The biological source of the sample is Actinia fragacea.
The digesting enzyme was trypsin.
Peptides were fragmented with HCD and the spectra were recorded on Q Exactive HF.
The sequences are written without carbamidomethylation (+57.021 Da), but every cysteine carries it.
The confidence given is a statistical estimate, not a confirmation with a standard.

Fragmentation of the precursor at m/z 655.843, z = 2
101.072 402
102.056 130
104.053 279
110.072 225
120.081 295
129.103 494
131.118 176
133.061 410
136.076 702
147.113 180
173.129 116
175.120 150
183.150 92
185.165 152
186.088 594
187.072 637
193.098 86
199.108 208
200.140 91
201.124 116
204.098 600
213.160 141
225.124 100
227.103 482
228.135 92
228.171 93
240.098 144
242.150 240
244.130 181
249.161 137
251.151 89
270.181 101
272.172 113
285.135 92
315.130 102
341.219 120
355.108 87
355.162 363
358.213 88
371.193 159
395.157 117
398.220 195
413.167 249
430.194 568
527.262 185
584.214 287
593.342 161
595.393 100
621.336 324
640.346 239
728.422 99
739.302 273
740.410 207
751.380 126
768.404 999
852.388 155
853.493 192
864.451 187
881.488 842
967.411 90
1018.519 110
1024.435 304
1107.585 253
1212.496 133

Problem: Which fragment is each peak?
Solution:
b6	768.404
b7	881.488
y2-NH3	187.072
y2	204.098
y2-H2O	186.088
y4	430.194
immonium Q	101.072
internal PEQ	355.162
b5	621.336
immonium F	120.081
b9	1107.585
y4-NH3	413.167
b2	242.150
immonium H	110.072
a6	740.410
internal LHF	398.220
a7	853.493
internal ELHF	527.262
a5	593.342
b3	371.193
immonium E	102.056
b6-NH3	751.380
y3-H2O	315.130
b2-NH3	225.124
internal FLP	358.213

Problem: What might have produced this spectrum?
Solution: IQELHFLPEQG
P(correct): 99%

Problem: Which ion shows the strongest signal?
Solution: Ion b6 is the peak at m/z 768.404: the first 6 residues (IQELHF), charge 1+.

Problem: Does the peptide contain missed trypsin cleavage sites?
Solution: No.

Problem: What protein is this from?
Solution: Lethal(2) giant larvae protein homolog 1-like isoform X1 (LOC116296285, A0A6P8I5D4, Actinia tenebrosa), residues 81 to 91.

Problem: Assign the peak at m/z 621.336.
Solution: That's b5 at m/z 621.336, in other words the first 5 residues (IQELH), charge 1+.